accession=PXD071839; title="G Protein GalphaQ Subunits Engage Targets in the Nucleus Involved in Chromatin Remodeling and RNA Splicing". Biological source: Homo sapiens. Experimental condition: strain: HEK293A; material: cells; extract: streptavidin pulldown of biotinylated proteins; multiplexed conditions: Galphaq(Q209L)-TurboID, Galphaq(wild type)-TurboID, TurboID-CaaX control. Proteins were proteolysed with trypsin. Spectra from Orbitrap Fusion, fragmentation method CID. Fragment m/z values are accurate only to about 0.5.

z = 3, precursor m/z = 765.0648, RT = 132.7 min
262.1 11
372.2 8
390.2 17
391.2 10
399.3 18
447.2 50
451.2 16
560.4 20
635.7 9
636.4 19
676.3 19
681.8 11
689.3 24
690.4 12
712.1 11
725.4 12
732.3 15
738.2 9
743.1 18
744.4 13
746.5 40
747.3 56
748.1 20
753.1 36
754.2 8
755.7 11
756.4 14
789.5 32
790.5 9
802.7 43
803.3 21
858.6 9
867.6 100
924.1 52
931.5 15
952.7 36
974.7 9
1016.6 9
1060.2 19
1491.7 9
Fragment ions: 262.1 is y2, 390.2 is y3, 447.2 is y4, 560.4 is y5, 689.3 is y6, 931.5 is y8, 753.1 is y13^2, 676.3 is b3, 789.5 is b4, 974.7 is b6, 681.8 is b9^2, 1491.7 is b10, 746.5 is b10^2, 803.3 is b11^2, 867.6 is b12^2, 924.1 is b13^2, 952.7 is b14^2, 1016.6 is b15^2, 1060.2 is b16^2, 372.2 is y3-H2O, 858.6 is b12-H2O^2, 690.4 is y6 iso1, 790.5 is b4 iso1
Ranked matches:
1. [+304.2071]-ELEIGQDC[+57.0215]LELELGQSR [99%]
Backbone bonds with an ion: 11 of 16
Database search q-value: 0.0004
Observed mass: 2292.173 Da
Residues whose order the peaks leave open: E1-E3, G5-Q6, D7-L9